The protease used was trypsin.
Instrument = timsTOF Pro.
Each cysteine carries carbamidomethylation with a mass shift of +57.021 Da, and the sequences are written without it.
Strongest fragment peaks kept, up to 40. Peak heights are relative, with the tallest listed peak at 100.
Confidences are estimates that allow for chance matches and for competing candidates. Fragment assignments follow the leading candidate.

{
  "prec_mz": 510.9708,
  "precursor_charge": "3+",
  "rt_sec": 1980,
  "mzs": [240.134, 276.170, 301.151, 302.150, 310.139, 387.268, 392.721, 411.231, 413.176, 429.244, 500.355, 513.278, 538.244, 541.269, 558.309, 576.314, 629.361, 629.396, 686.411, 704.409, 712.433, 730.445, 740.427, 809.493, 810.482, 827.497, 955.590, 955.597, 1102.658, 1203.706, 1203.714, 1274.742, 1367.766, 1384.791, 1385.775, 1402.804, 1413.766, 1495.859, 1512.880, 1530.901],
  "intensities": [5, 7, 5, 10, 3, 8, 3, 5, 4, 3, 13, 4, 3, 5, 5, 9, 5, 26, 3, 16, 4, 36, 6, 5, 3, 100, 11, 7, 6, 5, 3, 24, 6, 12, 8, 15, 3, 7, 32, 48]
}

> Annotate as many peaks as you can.
387.268 y3 +LVR
500.355 y4 +L
629.396 y5 +E
730.445 y6 +T
827.497 y7 +P
955.597 y8 +K
1102.658 y9 +F
1203.706 y10 +T
1274.742 y11 +A
1402.804 y12 +Q
429.244 b4
576.314 b5 +F
704.409 b6 +K
629.361 b11++
712.433 y6-H2O
809.493 y7-H2O
1384.791 y12-H2O
1385.775 y12-NH3
240.134 b2-NH3
411.231 b4-H2O
558.309 b5-H2O
392.721 b7-NH3++
1530.901 p
276.170 int. FK
301.151 int. QAT

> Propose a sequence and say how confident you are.
KQATFKPTELLVR
P(correct): 99%

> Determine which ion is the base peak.
The identity of the m/z 827.497 peak is y7: the last 7 residues (PTELLVR), charge 1+.